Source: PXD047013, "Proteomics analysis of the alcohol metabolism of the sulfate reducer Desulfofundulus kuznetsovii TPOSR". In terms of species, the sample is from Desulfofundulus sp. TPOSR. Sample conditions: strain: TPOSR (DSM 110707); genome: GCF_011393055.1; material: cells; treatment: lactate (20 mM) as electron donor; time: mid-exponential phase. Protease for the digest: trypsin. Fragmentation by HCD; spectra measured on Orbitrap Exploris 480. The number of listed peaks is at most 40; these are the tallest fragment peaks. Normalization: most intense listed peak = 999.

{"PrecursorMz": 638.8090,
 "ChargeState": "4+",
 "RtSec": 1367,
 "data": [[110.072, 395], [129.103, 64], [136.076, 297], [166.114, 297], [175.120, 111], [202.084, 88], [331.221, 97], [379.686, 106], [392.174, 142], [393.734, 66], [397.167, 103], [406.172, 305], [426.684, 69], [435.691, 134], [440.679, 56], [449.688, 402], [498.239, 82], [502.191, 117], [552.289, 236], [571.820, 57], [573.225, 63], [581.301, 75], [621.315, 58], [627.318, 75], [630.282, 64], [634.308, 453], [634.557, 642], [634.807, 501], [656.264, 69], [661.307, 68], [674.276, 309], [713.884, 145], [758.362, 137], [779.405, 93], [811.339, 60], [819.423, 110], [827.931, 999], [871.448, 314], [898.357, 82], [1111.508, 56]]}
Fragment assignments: {"y14 2+": 827.931, "p-NH3 4+": 634.557, "p-NH3 4+ 13C": 634.807, "p-H2O 4+": 634.308, "b8 2+": 449.688, "H immonium": 110.072, "y15 2+": 871.448, "b6": 674.276, "b7 2+": 406.172, "y2 2+": 166.114, "y14 3+": 552.289, "y12 2+": 713.884, "b4": 502.191, "y1": 175.120, "y14-NH3 2+": 819.423, "b7-H2O 2+": 397.167, "y2": 331.221, "y13 2+": 779.405, "y15 3+": 581.301, "b6-H2O": 656.264, "y7 2+": 393.734, "b5": 573.225, "b7": 811.339, "y10 2+": 571.820, "b20 2+": 1111.508, "b8-H2O 2+": 440.679}
Proposed sequence: RDDDATHSPMFHQVEGLAVDRR (confident)
Modified residues: none
Precursor mass error: +3.2 ppm
Share of listed intensity explained: 81%
Bond coverage: 11 of 21
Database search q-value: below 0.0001
Source protein: Phenylalanine--tRNA ligase alpha subunit (pheS, A0A1M6F6U9)
Observed mass: 2551.207 Da
Stretches of unproven order: R1-D4, F11-H12, Q13-E15, G16-D20